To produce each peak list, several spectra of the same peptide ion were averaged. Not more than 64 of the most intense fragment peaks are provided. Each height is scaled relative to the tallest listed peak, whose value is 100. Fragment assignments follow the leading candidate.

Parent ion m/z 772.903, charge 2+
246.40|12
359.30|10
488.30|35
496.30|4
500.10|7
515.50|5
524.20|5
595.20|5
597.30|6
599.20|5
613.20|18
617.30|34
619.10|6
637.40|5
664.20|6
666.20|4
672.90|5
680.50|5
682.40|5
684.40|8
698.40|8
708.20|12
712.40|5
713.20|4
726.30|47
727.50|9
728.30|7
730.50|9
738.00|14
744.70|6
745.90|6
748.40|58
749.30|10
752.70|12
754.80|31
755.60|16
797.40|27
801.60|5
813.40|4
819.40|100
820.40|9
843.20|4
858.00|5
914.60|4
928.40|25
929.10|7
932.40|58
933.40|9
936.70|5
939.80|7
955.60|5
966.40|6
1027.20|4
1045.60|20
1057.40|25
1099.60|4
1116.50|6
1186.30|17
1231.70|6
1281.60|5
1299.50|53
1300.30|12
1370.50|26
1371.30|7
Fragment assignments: y3 +LAR (359.30) | y4 +E (488.30) | y5 +E (617.30) | y6 +M (748.40) | y7 +A (819.40) | y8 +L (932.40) | y9 +L (1045.60) | y10 +A (1116.50) | y11 +D (1231.70) | y12²⁺ +L (672.90) | b5 (500.10) | b6 +L (613.20) | b7 +L (726.30) | b8 +A (797.40) | b9 +M (928.40) | b10 +E (1057.40) | b11 +E (1186.30) | b12 +L (1299.50) | b13 +A (1370.50) | y5-H2O (599.20) | y10-NH3 (1099.60) | b6-H2O (595.20) | b7-H2O (708.20) | b12-H2O (1281.60) | a7 (698.40) | y6 M+1 (749.30) | y7 M+1 (820.40) | y8 M+1 (933.40) | b12 M+1 (1300.30) | b13 M+1 (1371.30)
Putative IDs:
1) AELDALLAMEELAR: 99%
PTMs: none | Formula: C66H113N17O23S | Calculated mass: 1543.7916 Da | Intensity explained: 73% | Bond coverage: 12 of 13 | Protein match: Small COPII coat GTPase sar1 (sar1, Q01475) | Position in protein: 108-121

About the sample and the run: The biological source of the sample is Schizosaccharomyces pombe. Fragmentation mode: CID. The fragment scans are low resolution (about ±0.5 m/z).